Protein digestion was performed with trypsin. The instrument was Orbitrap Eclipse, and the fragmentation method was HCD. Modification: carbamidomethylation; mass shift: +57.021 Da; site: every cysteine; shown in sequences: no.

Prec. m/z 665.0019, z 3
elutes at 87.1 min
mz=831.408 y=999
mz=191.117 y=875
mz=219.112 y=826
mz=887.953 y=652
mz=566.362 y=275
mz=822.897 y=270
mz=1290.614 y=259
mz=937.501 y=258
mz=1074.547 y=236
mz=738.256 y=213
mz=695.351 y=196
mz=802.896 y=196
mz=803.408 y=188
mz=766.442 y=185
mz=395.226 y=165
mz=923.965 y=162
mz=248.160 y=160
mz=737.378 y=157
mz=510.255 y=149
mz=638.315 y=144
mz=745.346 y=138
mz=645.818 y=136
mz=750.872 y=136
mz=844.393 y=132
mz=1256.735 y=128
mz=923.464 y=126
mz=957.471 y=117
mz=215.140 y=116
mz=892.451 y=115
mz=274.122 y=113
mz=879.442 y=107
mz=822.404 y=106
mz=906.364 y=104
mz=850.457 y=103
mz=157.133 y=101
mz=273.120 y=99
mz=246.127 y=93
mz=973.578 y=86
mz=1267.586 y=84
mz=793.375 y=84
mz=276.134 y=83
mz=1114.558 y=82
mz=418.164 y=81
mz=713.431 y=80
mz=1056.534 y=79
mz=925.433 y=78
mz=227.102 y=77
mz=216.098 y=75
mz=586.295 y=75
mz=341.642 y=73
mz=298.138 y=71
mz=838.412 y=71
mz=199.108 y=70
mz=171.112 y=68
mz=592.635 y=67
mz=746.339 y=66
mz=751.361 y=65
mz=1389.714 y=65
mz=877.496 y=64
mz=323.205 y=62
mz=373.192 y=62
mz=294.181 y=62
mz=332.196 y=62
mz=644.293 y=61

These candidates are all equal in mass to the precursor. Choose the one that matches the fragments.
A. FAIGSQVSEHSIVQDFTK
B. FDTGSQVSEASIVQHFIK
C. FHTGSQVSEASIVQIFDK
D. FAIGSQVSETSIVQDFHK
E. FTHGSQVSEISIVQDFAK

The answer is A.

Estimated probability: 0.99
Interpreted peaks: 171.11 (internal IG), 191.12 (a2), 216.10 (internal SQ), 219.11 (b2), 248.16 (y2), 273.12 (internal GSQ), 332.20 (b3), 395.23 (y3), 510.26 (y4), 586.30 (b6-H2O), 638.32 (y5), 645.82 (y11^2), 695.35 (y12^2), 737.38 (y6), 750.87 (y13-NH3^2), 802.90 (y14^2), 822.40 (y15-H2O^2), 822.90 (y15-NH3^2), 831.41 (y15^2), 850.46 (y7), 879.44 (y16-NH3^2), 887.95 (y16^2), 923.46 (y17^2), 923.97 (b17^2), 937.50 (y8), 1056.53 (y9-H2O), 1074.55 (y9), 1290.61 (y11), 1389.71 (y12)